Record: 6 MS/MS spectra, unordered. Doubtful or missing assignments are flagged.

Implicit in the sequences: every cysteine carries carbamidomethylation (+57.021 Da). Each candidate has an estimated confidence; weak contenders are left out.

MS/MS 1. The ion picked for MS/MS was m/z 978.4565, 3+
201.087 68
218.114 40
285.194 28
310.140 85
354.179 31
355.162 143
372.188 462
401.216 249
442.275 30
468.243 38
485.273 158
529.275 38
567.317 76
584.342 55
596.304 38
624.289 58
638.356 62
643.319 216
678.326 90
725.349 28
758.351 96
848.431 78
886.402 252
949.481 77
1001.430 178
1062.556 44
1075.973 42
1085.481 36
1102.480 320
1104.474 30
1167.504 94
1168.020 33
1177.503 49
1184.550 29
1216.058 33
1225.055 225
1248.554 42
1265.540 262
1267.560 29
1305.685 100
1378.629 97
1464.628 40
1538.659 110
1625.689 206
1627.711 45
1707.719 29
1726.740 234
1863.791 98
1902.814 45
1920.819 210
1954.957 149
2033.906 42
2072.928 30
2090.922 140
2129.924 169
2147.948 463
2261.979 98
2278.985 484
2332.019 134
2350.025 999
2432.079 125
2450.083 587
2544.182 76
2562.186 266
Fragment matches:
mz,ion
401.22,y3
529.28,y4
643.32,y5
758.35,y6
886.40,y7
1001.43,y8
1102.48,y9
1265.54,y10
1378.63,y11
1538.66,y12
1625.69,y13
1726.74,y14
1863.79,y15
1920.82,y16
2033.91,y17
2090.92,y18
2147.95,y19
2278.99,y20
2350.03,y21
1225.06,y22^2+
2562.19,y23
201.09,b2
372.19,b3
485.27,b4
584.34,b5
1902.81,y16-18
2072.93,y18-18
2129.92,y19-18
2261.98,y20-17
2332.02,y21-18
2432.08,y22-17
2544.18,y23-18
354.18,b3-18
355.16,b3-17
468.24,b4-17
567.32,b5-17
638.36,b6-17
285.19,K[Carbamyl]L internal
Possible identities:
#1 AEK[Carbamyl]LVAMGGIGHTSCLYTDQDNQPER, very likely, 90%
Order not fixed by the main ion series: A1-E2, P24-R26

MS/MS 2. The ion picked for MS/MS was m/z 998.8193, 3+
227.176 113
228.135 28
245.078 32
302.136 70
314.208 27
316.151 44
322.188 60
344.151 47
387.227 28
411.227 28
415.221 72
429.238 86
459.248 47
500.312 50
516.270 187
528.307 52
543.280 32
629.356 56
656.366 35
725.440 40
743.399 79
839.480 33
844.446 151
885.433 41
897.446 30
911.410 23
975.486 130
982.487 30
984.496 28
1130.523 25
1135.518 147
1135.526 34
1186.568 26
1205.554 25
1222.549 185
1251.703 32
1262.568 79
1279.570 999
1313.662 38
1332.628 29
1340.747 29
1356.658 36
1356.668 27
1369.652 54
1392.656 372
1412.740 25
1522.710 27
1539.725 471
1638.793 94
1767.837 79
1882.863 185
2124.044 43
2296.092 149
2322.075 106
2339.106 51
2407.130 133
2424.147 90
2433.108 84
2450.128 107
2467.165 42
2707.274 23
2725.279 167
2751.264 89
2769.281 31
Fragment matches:
mz,ion
322.19,y2
459.25,y3
516.27,y4
629.36,y5
743.40,y6
844.45,y7
975.49,y8
1135.52,y9
1222.55,y10
1279.57,y11
1392.66,y12
1539.73,y13
1638.79,y14
1767.84,y15
1882.86,y16
2339.11,y20
2467.17,y21
227.18,b2
314.21,b3
429.24,b4
528.31,b5
656.37,b6
1356.67,b12
1522.71,y13-17
2322.08,y20-17
2450.13,y21-17
1332.63,y23-17^2+
2751.26,y24-17
411.23,b4-18
982.49,b9-17
500.31,a5
228.14,VQ internal
245.08,DE internal
302.14,SDV internal
316.15,LSD internal
415.22,LSDV internal
Possible identities:
#1 LLSDVQGDK[Carbamyl]IDEVFIGSCMTNIGHFR, very likely, 90%
Order not fixed by the main ion series: G7-I10, F25-R26

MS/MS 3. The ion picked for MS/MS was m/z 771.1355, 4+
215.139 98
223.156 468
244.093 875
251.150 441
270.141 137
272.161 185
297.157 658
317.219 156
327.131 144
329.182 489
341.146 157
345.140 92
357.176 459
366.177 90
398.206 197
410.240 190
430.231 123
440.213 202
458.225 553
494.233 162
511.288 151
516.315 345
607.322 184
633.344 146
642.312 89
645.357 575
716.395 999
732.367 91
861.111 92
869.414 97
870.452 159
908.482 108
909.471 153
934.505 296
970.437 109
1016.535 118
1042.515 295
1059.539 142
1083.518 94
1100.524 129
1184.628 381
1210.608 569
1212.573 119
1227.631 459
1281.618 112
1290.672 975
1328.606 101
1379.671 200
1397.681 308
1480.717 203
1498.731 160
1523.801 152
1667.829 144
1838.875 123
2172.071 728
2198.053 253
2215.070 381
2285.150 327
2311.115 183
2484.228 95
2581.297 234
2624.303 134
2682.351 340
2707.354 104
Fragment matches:
mz,ion
317.22,y3
516.32,y5
645.36,y6
716.40,y7
1059.54,y10
1227.63,y12
2215.07,y22
2624.30,y26
244.09,b3
357.18,b4
458.23,b5
1042.52,y10-17
1210.61,y12-17
2198.05,y22-17
2311.12,y23-17
2707.35,y27-18
440.21,b5-18
329.18,a4
430.23,a5
215.14,IT internal
272.16,GIT internal
297.16,PAQ internal
341.15,PAGD internal
398.21,TPAQ internal
410.24,PAQI internal
Possible identities:
#1 DAGITPAQIGYVNAHGTSTPAGDK[Carbamyl]AEAQAVK, toss-up, 40%

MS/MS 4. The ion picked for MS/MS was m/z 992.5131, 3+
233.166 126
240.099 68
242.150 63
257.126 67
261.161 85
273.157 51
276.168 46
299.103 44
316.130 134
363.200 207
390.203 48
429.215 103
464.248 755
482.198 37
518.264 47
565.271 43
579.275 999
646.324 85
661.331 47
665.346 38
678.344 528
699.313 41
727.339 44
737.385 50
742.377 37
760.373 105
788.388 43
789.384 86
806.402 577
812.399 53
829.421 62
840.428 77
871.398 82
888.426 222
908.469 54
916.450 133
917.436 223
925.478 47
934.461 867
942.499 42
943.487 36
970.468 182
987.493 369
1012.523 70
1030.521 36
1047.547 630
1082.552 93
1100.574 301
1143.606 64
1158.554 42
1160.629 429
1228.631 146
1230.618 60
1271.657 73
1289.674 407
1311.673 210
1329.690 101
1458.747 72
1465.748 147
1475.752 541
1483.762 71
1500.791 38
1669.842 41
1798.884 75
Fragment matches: no assignments
Possible identities: no confident match

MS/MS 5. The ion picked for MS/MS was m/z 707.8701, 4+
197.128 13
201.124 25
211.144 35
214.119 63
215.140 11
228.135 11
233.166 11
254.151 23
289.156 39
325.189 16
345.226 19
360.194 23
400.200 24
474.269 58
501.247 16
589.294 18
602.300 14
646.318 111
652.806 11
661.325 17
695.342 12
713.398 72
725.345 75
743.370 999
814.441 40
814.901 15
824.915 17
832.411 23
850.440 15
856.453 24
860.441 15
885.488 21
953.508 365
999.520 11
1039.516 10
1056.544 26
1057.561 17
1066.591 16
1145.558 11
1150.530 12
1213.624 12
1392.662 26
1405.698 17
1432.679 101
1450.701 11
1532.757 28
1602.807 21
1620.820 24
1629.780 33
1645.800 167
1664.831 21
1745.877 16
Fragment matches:
mz,ion
345.23,y3
474.27,y4
589.29,y5
646.32,y6
743.37,y7
856.45,y8
953.51,y9
1066.59,y10
214.12,b2
400.20,b3
501.25,b4
1150.53,b9
1392.66,b11
725.35,b12^2+
832.41,b14^2+
652.81,b10-17^2+
1645.80,b14-18
197.13,IT-18 internal
201.12,TV internal
211.14,LP internal
215.14,IT internal
Possible identities:
#1 NVWTNEKYDK[Carbamyl]AGITVLPIPGDELGR, likely, 80%
#2 NVWTNEK[Carbamyl]YDKAGITVLPIPGDELGR, long shot, 10%
Localization is not certain.

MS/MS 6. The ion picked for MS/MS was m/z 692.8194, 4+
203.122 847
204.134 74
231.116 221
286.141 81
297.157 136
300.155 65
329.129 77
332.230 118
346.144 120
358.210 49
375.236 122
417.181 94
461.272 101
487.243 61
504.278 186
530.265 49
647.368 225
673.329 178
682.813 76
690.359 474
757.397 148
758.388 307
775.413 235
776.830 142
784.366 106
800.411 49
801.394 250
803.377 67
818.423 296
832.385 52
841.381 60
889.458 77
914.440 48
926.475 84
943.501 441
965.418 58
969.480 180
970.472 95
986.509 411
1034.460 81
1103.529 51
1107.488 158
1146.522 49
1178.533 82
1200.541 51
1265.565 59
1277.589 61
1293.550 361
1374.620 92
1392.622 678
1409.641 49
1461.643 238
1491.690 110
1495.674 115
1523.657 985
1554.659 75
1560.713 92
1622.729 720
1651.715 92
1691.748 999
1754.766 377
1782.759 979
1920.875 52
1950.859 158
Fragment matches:
mz,ion
204.13,y2
375.24,y3
504.28,y4
690.36,y5
818.42,y6
889.46,y7
297.16,y7^3+
986.51,y8
231.12,b2
346.14,b3
417.18,b4
530.27,b5
1200.54,b10
1523.66,b13
1622.73,b14
1782.76,b15
1950.86,b17
358.21,y3-17
673.33,y5-17
800.41,y6-18
801.39,y6-17
969.48,y8-17
203.12,a2
1495.67,a13
1754.77,a15
286.14,VDA internal
300.16,DAL internal
329.13,CPA internal
Possible identities:
#1 MVDALQFHEEHGEVCPAQWEK[Carbamyl]GK, very likely, 90%
Order not fixed by the main ion series: M1-V2, Q6-E10, H11-E13, G22-K23

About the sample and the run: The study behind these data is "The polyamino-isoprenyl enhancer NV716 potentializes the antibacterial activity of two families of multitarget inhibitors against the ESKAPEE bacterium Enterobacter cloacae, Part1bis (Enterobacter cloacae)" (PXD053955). Sampled organism(s): Enterobacter cloacae. Cleaved with trypsin. Acquisition was done on Q Exactive Plus. Where isotope peaks gave a fragment's charge, it was converted to its singly charged m/z.